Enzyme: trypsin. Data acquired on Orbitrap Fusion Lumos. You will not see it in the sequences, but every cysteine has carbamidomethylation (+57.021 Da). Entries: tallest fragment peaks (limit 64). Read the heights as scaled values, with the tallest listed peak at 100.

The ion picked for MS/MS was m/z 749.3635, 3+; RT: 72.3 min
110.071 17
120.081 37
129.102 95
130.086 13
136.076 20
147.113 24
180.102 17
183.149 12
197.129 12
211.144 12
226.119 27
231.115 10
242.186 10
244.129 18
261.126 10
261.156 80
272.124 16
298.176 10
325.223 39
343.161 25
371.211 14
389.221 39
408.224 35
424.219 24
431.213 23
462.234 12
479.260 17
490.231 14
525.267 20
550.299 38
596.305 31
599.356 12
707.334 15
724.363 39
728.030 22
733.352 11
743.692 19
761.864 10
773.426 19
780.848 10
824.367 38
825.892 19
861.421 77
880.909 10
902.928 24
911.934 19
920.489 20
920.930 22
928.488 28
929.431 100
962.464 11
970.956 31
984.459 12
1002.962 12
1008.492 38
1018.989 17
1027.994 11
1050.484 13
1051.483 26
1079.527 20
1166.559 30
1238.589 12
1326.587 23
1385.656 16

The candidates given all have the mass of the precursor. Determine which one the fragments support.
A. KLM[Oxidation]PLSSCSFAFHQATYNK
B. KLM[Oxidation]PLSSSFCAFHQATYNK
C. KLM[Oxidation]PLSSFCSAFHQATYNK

C

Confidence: very strong
Fragment annotation:
147.11	y(1)
261.16	y(2)
424.22	y(3)
525.27	y(4)
596.31	y(5)
724.36	y(6)
861.42	y(7)
431.21	y(7)^2
1008.49	y(8)
1079.53	y(9)
1166.56	y(10)
1326.59	y(11)
780.85	y(13)^2
824.37	y(14)^2
880.91	y(15)^2
929.43	y(16)^2
242.19	b(2)
389.22	b(3)
599.36	b(5)
773.43	b(7)
920.49	b(8)
1238.59	b(11)
1385.66	b(12)
761.86	b(13)^2
825.89	b(14)^2
911.93	b(16)^2
1050.48	b(18)^2
129.10	y(1)-H2O
130.09	y(1)-NH3
244.13	y(2)-NH3
707.33	y(6)-NH3
325.22	b(3)-CH4SO
371.21	b(3)-H2O
902.93	b(16)-H2O^2
984.46	b(17)-H2O^2
728.03	p-CH4SO^3
743.69	p-NH3^3
183.15	int. PL-CO
211.14	int. PL
261.13	int. LM[Oxidation]
298.18	int. PLS
110.07	immonium H
120.08	immonium F
136.08	immonium Y